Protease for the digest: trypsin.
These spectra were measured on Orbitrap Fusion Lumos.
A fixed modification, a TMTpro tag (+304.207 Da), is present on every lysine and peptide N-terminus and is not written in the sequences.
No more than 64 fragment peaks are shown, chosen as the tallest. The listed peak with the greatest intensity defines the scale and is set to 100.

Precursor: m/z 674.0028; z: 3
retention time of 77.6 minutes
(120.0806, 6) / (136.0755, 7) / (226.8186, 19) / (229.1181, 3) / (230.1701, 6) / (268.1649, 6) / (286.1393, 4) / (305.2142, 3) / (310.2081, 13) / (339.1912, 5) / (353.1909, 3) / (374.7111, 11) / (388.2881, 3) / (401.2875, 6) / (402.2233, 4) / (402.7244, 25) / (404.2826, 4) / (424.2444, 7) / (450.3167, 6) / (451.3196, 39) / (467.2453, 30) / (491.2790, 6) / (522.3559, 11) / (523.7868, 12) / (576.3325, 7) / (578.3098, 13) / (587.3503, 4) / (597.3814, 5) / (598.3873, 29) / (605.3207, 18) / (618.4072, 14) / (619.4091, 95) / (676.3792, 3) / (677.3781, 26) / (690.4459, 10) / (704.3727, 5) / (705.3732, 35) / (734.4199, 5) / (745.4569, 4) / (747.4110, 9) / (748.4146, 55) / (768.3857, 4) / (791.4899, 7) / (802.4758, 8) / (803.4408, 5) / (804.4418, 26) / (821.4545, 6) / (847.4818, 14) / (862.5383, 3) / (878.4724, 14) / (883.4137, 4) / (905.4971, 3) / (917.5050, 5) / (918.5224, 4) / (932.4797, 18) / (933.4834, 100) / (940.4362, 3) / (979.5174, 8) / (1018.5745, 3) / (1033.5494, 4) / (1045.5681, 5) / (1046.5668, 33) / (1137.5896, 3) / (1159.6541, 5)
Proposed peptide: GENYDGTTGSFADLLR
Probability: 0.90
Lower-ranked matches: none
Calculated mass: 2018.9870 Da
Bonds covered: 11 of 15
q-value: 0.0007
Observed mass: 2018.987 Da
Residues whose order the peaks leave open: G1-E2, A12-D13, L14-R16
Explained peaks: y3 = 401.29, y5 = 587.35, y6 = 734.42, y7 = 821.45, y8 = 878.47, y9 = 979.52, y11 = 1137.59, b2 = 491.28, b3 = 605.32, b4 = 768.39, b5 = 883.41, b6 = 940.44, y7-H2O = 803.44, y7-H2O(2+) = 402.22, imm F = 120.08, imm Y = 136.08, whole tag = 305.21
Probable co-eluting peptide: VGDEVEILATAPAK [z=3] - y1 = 451.32, y2 = 522.36, b3 = 576.33, y3 = 619.41, y4 = 690.45, b4 = 705.37, y5 = 791.49, b5 = 804.44, y6 = 862.54, b6 = 933.48, b7 = 1046.57, b8 = 1159.65